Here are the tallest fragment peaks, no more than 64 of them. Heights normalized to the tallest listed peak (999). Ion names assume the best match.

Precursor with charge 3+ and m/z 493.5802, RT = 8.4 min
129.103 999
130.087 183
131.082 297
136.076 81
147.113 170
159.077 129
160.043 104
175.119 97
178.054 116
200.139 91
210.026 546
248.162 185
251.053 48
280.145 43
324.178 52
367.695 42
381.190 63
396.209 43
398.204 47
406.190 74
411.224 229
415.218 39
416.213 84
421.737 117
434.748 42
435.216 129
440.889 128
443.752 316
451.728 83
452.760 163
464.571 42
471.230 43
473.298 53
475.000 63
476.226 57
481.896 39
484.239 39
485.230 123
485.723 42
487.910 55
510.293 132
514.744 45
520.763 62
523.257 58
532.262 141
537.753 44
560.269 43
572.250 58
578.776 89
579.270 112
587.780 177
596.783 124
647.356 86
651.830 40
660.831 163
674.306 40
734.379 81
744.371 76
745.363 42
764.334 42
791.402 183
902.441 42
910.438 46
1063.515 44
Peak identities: 147.113 -> y1 | 248.162 -> y2 | 411.224 -> y3 | 510.293 -> y4 | 647.356 -> y5 | 324.178 -> y5(2+) | 734.379 -> y6 | 367.695 -> y6(2+) | 791.402 -> y7 | 396.209 -> y7(2+) | 1063.515 -> y10 | 532.262 -> y10(2+) | 596.783 -> y11(2+) | 660.831 -> y12(2+) | 440.889 -> y12(3+) | 464.571 -> y13(3+) | 159.077 -> b2 | 416.213 -> b4 | 560.269 -> b6 | 485.230 -> b10(2+) | 129.103 -> y1-H2O | 130.087 -> y1-NH3 | 902.441 -> y8-NH3 | 451.728 -> y8-NH3(2+) | 523.257 -> y10-H2O(2+) | 587.780 -> y11-H2O(2+) | 651.830 -> y12-H2O(2+) | 398.204 -> b4-H2O | 476.226 -> b10-H2O(2+) | 131.082 -> a2 | 487.910 -> prec-NH3(3+) | 200.139 -> int AK | 381.190 -> int GSHV | 136.076 -> imm. Y
Likeliest peptide: SAKEGSQGSHVYTK - 0.99
Chemical formula: C62H99N19O23; Calculated mass: 1477.7161 Da; Precursor error: +1.8 ppm; Share of listed intensity explained: 62%; Bonds covered: 12 of 13; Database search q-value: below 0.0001; Protein match: Alpha-2-macroglobulin (A2M, Q7SIH1); Measured neutral mass: 1477.719 Da; Residues the ladder does not order: G5-S6

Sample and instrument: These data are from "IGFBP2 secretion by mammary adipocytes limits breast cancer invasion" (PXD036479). Source species: Homo sapiens. Experimental condition: material: conditioned medium; extract: GFP-trap immunoprecipitation after DTBP cross-linking. Proteins were subjected to digestion with trypsin. MS instrument: Q Exactive HF | fragmentation: HCD.